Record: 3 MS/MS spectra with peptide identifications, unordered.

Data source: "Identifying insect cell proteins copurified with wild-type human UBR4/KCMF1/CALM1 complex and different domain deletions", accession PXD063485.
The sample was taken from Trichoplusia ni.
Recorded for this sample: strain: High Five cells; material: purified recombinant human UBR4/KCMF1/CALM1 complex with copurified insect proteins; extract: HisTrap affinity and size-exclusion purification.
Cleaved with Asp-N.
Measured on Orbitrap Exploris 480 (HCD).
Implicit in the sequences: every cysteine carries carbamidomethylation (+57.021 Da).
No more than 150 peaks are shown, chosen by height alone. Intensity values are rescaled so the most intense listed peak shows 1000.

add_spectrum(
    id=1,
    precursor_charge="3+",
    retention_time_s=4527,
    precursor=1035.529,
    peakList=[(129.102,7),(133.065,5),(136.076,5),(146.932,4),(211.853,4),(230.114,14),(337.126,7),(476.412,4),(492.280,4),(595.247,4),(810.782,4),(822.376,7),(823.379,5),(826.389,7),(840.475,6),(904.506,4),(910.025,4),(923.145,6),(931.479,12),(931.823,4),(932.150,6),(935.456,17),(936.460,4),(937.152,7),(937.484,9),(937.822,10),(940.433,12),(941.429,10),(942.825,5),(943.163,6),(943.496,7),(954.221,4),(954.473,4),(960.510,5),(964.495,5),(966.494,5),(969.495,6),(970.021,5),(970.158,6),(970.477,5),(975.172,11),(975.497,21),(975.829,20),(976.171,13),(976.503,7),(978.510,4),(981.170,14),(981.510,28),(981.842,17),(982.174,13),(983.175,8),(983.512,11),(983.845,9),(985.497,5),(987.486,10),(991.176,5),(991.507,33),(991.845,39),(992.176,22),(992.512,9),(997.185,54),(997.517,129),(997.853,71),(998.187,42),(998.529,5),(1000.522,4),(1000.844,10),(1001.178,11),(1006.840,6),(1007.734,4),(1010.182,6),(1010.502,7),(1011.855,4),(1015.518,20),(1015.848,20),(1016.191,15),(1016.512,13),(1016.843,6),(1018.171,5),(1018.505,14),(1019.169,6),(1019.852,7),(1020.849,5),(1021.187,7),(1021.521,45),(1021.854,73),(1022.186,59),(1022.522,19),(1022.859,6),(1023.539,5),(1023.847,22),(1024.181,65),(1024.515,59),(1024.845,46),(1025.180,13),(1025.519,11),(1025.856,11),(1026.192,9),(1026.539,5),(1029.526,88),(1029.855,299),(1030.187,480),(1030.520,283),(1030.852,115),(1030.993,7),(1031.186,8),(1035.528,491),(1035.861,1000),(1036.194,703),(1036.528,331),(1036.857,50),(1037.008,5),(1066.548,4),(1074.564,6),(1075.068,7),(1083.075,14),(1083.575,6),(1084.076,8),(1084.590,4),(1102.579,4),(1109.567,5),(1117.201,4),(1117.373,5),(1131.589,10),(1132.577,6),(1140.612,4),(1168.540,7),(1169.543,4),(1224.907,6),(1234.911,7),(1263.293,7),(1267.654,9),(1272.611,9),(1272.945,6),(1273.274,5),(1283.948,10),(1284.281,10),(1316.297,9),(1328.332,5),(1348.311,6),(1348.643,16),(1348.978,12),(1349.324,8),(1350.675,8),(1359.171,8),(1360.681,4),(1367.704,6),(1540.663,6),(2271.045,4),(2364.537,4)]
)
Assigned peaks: 136.076 [imm Y], 492.280 [b(8)++], 826.389 [y(6)], 904.506 [b(16)++], 940.433 [y(7)], 941.429 [y(7) iso1], 960.510 [b(17)-NH3++], 997.185 [y(25)+++], 997.517 [y(25)+++ iso1], 997.853 [y(25)+++ iso2], 998.187 [y(25)+++ iso3], 1029.526 [precursor-H2O+++], 1029.855 [precursor-NH3+++], 1030.187 [precursor-NH3+++ iso1], 1030.520 [precursor-NH3+++ iso2], 1030.852 [precursor-NH3+++ iso3], 1035.528 [precursor+++], 1035.861 [precursor+++ iso1], 1036.194 [precursor+++ iso2], 1036.528 [precursor+++ iso3], 1074.564 [b(19)-NH3++], 1075.068 [b(19)-NH3++ iso1], 1083.075 [b(19)++], 1083.575 [b(19)++ iso1], 1084.076 [b(19)++ iso2], 1131.589 [b(20)-NH3++], 1168.540 [y(9)], 1169.543 [y(9) iso1], 1359.171 [y(23)-NH3++], 1367.704 [y(23)++], 1540.663 [y(12)]
Ranked matches:
1) DVRSNRVRALLGLNNEEVENPNYRNY 0.90
Stretches of unproven order: V2-R3, S4-R8, A9-N14, N15-E16, V18-E19, P21-Y26

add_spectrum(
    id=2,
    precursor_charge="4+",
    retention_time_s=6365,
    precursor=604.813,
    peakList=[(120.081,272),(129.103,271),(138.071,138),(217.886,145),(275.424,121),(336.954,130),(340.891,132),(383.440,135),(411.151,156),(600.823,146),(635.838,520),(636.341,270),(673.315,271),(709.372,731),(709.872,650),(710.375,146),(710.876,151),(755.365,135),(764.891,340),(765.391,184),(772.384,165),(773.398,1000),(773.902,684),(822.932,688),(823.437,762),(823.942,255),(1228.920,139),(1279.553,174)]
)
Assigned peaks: 120.081 [imm F], 635.838 [y(10)++], 636.341 [y(10)++ iso1], 673.315 [b(6)], 709.372 [y(11)++], 709.872 [y(11)++ iso1], 710.375 [y(11)++ iso2], 710.876 [y(11)++ iso3], 755.365 [b(7)-NH3], 764.891 [y(12)-NH3++], 765.391 [y(12)-NH3++ iso1], 772.384 [b(7)], 773.398 [y(12)++], 773.902 [y(12)++ iso1], 822.932 [y(13)++], 823.437 [y(13)++ iso1], 823.942 [y(13)++ iso2]
Ranked matches:
1) DDKINSVVQFANRLVEERHF 0.90
Stretches of unproven order: D1-S6, A11-F20

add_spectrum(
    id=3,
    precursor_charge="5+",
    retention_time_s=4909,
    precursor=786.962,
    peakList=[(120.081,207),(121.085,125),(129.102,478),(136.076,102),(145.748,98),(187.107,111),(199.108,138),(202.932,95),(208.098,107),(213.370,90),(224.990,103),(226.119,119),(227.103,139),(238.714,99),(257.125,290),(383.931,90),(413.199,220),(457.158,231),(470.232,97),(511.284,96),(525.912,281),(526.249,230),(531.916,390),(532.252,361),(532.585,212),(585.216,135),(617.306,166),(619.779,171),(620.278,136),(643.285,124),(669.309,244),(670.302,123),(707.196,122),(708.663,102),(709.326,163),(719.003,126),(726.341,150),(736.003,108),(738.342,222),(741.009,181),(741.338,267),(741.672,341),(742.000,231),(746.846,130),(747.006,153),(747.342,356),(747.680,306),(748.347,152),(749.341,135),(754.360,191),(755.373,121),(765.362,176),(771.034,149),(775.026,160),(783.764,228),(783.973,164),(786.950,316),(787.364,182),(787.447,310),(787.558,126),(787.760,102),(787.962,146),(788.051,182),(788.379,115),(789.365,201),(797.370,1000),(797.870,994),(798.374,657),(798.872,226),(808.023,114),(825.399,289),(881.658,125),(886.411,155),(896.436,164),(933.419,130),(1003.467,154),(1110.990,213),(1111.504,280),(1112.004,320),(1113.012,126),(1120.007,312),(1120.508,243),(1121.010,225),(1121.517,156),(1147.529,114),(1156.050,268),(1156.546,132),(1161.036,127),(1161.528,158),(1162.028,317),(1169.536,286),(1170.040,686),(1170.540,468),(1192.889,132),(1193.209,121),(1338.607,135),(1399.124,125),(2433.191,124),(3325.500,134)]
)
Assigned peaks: 120.081 [imm F], 226.119 [b(2)-H2O], 227.103 [b(2)-NH3], 257.125 [y(2)], 413.199 [y(7)++], 457.158 [internal-PEDD], 470.232 [y(4)], 531.916 [y(14)+++], 532.252 [y(14)+++ iso1], 532.585 [y(14)+++ iso2], 585.216 [internal-PEDDQ], 617.306 [y(5)], 643.285 [b(5)], 738.342 [y(31)^5], 747.006 [b(18)+++], 747.342 [b(18)+++ iso1], 747.680 [b(18)+++ iso2], 754.360 [y(6)], 797.370 [y(14)++], 797.870 [y(14)++ iso1], 798.374 [y(14)++ iso2], 798.872 [y(14)++ iso3], 825.399 [y(7)], 896.436 [y(8)], 1110.990 [b(18)-H2O++], 1120.007 [b(18)++], 1120.508 [b(18)++ iso1], 1121.010 [b(18)++ iso2], 1121.517 [b(18)++ iso3], 1161.036 [b(19)-NH3++], 1161.528 [b(19)-NH3++ iso1], 1162.028 [b(19)-NH3++ iso2], 1169.536 [b(19)++], 1170.040 [b(19)++ iso1], 1170.540 [b(19)++ iso2]
Ranked matches:
1) DKFHDLSNINKCRSCEFSVPEDDQLAAHFNVHT 0.90
Stretches of unproven order: D1-K2, F3-D5, L6-S18, P20-L25, N30-V31, H32-T33